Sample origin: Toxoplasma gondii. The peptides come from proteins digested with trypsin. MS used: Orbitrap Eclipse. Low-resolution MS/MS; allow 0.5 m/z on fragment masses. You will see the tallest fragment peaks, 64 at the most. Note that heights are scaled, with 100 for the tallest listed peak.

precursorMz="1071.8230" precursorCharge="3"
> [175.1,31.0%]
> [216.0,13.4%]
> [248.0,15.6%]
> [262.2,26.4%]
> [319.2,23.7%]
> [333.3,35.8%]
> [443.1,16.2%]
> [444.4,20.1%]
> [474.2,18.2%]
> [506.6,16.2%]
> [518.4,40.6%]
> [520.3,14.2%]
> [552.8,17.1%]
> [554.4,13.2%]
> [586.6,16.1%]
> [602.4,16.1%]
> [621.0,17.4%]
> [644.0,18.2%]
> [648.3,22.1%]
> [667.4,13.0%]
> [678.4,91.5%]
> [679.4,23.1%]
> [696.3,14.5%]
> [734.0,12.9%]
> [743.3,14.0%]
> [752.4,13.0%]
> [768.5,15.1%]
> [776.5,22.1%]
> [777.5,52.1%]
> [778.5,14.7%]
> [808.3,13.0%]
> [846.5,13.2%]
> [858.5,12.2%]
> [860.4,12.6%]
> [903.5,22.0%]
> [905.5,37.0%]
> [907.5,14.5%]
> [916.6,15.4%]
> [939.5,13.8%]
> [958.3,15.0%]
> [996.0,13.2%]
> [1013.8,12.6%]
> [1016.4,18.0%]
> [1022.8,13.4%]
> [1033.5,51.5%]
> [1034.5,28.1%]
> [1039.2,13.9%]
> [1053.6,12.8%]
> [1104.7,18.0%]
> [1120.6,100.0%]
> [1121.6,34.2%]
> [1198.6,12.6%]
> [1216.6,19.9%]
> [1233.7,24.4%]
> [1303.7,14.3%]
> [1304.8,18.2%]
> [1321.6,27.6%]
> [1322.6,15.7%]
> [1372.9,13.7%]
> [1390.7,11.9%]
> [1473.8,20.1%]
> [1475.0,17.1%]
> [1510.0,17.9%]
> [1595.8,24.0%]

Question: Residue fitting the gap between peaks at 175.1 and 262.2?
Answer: A gap of 87.1 fits serine (S), residue mass 87.0.

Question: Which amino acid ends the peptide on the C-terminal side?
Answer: The residue is arginine (R).

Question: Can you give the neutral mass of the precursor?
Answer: The calculation (m/z − 1.00728) × 3 returns 3212.447 Da.

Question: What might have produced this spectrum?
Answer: SC[Carbamidomethyl]ASQNQSGIAQASVESSTSLSQQVC[Carbamidomethyl]GQASR, 99%

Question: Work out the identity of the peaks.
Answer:
| m/z | ion |
|---|---|
| 175.1 | y1 |
| 262.2 | y2 |
| 333.3 | y3 |
| 518.4 | y5 |
| 678.4 | y6 |
| 777.5 | y7 |
| 905.5 | y8 |
| 1120.6 | y10 |
| 1233.7 | y11 |
| 1595.8 | y15 |
| 248.0 | b2 |
| 319.2 | b3 |
| 648.3 | b6 |
| 776.5 | b7 |
| 1390.7 | b14 |
| 903.5 | y17-18^2+ or b9-17 |
| 1033.5 | y9 or b10 |
| 1303.7 | b13 or y12-17 |
| 679.4 | y6 13C |
| 778.5 | y7 13C |
| 1121.6 | y10 13C |

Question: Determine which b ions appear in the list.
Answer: b2, b3, b6, b7 and b14.

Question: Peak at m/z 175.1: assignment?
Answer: The peak at m/z 175.1 is y1: the last residue (R), charge 1+.

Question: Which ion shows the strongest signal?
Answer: m/z 1120.6 is assigned as y10, that is, the last 10 residues (SQQVCGQASR), charge 1+.